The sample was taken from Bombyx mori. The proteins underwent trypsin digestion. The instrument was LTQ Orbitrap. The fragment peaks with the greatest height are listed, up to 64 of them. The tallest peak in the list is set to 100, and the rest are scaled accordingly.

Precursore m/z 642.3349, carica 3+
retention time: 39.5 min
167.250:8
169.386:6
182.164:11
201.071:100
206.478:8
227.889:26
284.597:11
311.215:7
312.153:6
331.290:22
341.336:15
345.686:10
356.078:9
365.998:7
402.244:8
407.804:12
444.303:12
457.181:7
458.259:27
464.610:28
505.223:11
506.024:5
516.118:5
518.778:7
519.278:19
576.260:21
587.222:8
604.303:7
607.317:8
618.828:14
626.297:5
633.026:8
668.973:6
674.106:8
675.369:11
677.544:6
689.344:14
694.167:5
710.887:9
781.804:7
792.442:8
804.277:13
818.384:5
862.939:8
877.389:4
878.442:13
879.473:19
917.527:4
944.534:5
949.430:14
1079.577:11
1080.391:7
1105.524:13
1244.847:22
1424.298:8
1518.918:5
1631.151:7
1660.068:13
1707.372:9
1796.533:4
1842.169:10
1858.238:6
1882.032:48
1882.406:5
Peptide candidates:
1. SIYKPILEYQ[+0.9840]LAEDGGK	0.85
Calculated monoisotopic mass: 1923.9830 Da
Precursor mass error: -0.0 ppm
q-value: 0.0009
Residues whose order the peaks leave open: S1-I2, Y3-E8, E13-K17
Identified fragments: y5 (505.223); y6 (576.260); b10 2+ (618.828); b11 2+ (675.369); y7 (689.344); b12 2+ (710.887); y8 (818.384); y15 2+ (862.939); b8 (944.534)